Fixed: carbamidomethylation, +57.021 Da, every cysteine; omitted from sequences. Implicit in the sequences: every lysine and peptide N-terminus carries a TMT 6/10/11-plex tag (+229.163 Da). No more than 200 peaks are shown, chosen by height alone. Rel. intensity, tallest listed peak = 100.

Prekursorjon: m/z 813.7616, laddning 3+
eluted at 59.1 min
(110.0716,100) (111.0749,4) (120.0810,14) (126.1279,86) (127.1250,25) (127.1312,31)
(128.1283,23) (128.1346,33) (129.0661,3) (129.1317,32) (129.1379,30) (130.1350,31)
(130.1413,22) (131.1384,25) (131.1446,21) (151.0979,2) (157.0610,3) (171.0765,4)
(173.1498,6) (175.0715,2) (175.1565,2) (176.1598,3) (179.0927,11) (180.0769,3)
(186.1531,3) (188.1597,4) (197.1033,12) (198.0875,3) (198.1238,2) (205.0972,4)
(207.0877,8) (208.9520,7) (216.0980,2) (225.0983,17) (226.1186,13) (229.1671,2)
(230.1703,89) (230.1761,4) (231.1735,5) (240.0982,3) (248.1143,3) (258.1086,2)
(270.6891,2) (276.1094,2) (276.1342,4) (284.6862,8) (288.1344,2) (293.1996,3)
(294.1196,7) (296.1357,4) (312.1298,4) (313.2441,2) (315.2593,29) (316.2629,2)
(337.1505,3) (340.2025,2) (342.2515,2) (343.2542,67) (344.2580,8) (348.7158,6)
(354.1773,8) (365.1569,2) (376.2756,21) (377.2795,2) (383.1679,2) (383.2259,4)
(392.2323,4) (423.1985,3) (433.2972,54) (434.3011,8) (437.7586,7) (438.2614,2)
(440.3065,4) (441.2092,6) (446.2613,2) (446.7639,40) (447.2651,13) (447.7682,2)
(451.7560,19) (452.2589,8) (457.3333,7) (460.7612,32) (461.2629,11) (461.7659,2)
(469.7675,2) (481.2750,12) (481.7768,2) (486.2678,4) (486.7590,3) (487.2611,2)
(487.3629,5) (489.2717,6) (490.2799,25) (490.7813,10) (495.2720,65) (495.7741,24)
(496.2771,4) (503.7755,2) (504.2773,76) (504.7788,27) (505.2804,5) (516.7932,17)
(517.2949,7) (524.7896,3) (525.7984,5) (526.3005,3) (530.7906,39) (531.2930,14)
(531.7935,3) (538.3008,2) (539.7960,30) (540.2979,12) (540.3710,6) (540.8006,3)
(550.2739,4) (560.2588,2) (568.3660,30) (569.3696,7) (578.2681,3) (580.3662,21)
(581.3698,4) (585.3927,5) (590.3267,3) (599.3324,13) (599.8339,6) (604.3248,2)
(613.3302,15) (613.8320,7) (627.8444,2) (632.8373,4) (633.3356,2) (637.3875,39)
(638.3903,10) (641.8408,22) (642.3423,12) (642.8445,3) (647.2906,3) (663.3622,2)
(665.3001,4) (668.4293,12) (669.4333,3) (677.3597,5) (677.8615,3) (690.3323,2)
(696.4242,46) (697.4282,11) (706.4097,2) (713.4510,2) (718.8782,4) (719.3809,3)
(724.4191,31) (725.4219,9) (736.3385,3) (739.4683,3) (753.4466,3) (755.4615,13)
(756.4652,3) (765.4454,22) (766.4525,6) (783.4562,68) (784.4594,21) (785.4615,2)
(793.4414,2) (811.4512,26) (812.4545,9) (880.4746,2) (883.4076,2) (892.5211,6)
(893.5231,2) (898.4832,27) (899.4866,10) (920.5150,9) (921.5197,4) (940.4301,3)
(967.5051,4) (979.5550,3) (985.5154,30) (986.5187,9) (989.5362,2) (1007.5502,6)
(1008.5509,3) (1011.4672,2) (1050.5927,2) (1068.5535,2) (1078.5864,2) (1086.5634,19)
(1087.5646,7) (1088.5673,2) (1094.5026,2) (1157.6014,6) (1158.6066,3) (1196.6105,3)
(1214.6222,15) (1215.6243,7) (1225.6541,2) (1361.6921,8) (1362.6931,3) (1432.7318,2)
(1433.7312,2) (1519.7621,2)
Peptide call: LPQQSHSAFGATSSSSGFGK, very high
Mods: only the fixed ones
Theoretical neutral mass: 2438.2596 Da
Mass error: +1.4 ppm
Explained intensity: 85%
Bonds covered: 19 of 19
From protein: ATP-dependent RNA helicase DDX42 (DDX42, Q86XP3)
Location: 31-50
Species: Homo sapiens
Measured neutral mass: 2438.263 Da
Peak labels:
- imm H, 110.0716
- cleaved tag, 230.1703
- tag reporter, 126.1279
- b7++, 504.2773
- b5+, 783.4562
- b1+, 343.2542
- b7-H2O++, 495.2720
- y2+, 433.2972
- b4+, 696.4242
- b8-H2O++, 530.7906
- y4+, 637.3875
- tag reporter, 128.1346
- b6++, 460.7612
- tag reporter, 129.1317
- y5+, 724.4191
- tag reporter, 127.1312
- tag reporter, 130.1350
- tag reporter, 129.1379
- y8+, 985.5154
- b3+, 568.3660
- b8++, 539.7960
- a1+, 315.2593
- b7++ M+1, 504.7788
- y7+, 898.4832
- y6+, 811.4512
- tag reporter, 127.1250
- tag reporter, 131.1384
- b7-H2O++ M+1, 495.7741
- tag reporter, 128.1283
- b5-H2O+, 765.4454
- b10++, 641.8408
- tag reporter, 130.1413
- tag reporter, 131.1446
- b5+ M+1, 784.4594
- y3+, 580.3662
- y1+, 376.2756
- b6-H2O++, 451.7560
- y9+, 1086.5634
- internal SH, 225.0983
- y11+, 1214.6222
- b9++, 613.3302
- b8-H2O++ M+1, 531.2930
- imm F, 120.0810
- a5+, 755.4615
- internal PQ, 226.1186
- b10++ M+1, 642.3423
- internal SH-CO, 197.1033
- b8++ M+1, 540.2979
- a4+, 668.4293
- b6++ M+1, 461.2629
- b4+ M+1, 697.4282
- y7+ M+1, 899.4866
- y4+ M+1, 638.3903
- y6+ M+1, 812.4545
- b6+, 920.5150
- y5+ M+1, 725.4219
- y8+ M+1, 986.5187
- internal SH-H2O, 207.0877
- b1+ M+1, 344.2580
- internal PQQ, 354.1773
- y12+, 1361.6921
- b6-H2O++ M+1, 452.2589
- y2+ M+1, 434.3011
- y9+ M+1, 1087.5646
- b9++ M+1, 613.8320
- b3+ M+1, 569.3696
- y11+ M+1, 1215.6243
- internal SHS-H2O, 294.1196
- y10+, 1157.6014
- a3+, 540.3710
- internal PQQS, 441.2092
- a6+, 892.5211
- b5-H2O+ M+1, 766.4525
- b7+, 1007.5502
- b7++ M+2, 505.2804
- b11++, 677.3597
- cleaved tag M+1, 231.1735
- internal AFG, 276.1342
- y3+ M+1, 581.3698
- imm H M+1, 111.0749
- internal PQQSHS, 665.3001
- y8-H2O+, 967.5051
- b12-H2O++, 718.8782
- internal SHS, 312.1298
- b10-H2O++, 632.8373
- b7-H2O++ M+2, 496.2771
- b6+ M+1, 921.5197
- internal FG, 205.0972
- internal HSA, 296.1357
- b2+, 440.3065
- a5+ M+1, 756.4652
- internal PQQSH, 578.2681
- y12+ M+1, 1362.6931
- a7+, 979.5550
- y10+ M+1, 1158.6066
- internal GA, 129.0661
- b12-H2O++ M+1, 719.3809
- b8-H2O++ M+2, 531.7935
- y11-H2O+, 1196.6105
- internal QS-H2O, 198.0875
- b10++ M+2, 642.8445
- a4+ M+1, 669.4333
- internal SS-H2O, 157.0610
- b7+ M+1, 1008.5509
- b8++ M+2, 540.8006
- b11++ M+1, 677.8615
- b9-H2O++, 604.3248
- b10-H2O++ M+1, 633.3356
- y14+, 1519.7621
- y13+, 1432.7318
- y9-H2O+, 1068.5535
- y7-H2O+, 880.4746
- a1+ M+1, 316.2629
- y1+ M+1, 377.2795
- y13+ M+1, 1433.7312
- a8+, 1050.5927
- b9+, 1225.6541
- internal SS, 175.0715
- b5+ M+2, 785.4615
- a6+ M+1, 893.5231
- internal SHSA, 383.1679
- b6++ M+2, 461.7659
- b7-H2O+, 989.5362
- y6-H2O+, 793.4414
- internal QS, 216.0980
- b8+, 1078.5864
- internal PQ-CO, 198.1238
- y5-H2O+, 706.4097
- y9+ M+2, 1088.5673

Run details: Species: Homo sapiens. Sample conditions: run type: fraction series; material: cells; fraction: 8. Proteins were cut into peptides with trypsin. The peptide ions were fragmented by HCD; the mass spectrometer was Q Exactive HF.